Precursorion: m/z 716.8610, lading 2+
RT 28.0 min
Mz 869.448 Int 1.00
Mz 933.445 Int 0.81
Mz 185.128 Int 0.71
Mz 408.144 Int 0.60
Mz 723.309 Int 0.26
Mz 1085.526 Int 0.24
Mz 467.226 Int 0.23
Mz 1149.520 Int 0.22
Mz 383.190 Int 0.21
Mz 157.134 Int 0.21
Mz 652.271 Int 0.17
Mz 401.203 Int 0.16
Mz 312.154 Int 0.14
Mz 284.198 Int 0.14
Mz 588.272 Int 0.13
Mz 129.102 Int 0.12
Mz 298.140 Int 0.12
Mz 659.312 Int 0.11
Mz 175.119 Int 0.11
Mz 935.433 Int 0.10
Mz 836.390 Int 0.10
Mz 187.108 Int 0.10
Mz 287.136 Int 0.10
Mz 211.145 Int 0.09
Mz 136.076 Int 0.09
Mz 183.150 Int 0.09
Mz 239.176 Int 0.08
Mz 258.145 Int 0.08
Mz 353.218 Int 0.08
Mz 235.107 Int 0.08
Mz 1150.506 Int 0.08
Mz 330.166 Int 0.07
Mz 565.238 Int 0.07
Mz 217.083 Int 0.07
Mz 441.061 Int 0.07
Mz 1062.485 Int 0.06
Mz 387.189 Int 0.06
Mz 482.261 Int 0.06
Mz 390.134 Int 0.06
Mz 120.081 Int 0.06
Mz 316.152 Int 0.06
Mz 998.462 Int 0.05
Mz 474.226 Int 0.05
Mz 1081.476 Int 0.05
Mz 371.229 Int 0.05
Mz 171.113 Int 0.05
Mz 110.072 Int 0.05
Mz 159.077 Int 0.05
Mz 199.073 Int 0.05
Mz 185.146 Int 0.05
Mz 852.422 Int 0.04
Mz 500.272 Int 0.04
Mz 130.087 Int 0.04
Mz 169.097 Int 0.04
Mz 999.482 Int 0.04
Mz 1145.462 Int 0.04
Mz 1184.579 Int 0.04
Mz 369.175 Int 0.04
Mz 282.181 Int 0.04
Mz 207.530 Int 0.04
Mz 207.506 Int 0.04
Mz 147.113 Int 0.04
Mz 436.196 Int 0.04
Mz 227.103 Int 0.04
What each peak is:
ion	m/z
y1	175.12
y3	436.20
y4	565.24
y5	652.27
y6	723.31
y7	836.39
y8	933.45
y8²⁺	467.23
y9	1062.49
y10	1149.52
b2	185.13
b3	284.20
b4	371.23
b5	500.27
y5-CH4SO	588.27
y6-CH4SO	659.31
y8-CH4SO	869.45
y10-CH4SO	1085.53
b4-H2O	353.22
b5-H2O	482.26
a2	157.13
internal-AVS	258.15
internal-PLA	282.18
internal-VSE-H2O	298.14
internal-VSE	316.15
internal-AVSE	387.19
internal-LASE	401.20
Candidates:
  LAVSEPLASENM[Oxidation]R: confident, 99%
Molecular formula: C59H101N17O22S
Share of listed intensity explained: 64%
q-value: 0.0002
Observed mass: 1431.707 Da

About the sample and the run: Proteolysis: trypsin. Fragmentation was carried out by HCD, with Q Exactive as the instrument.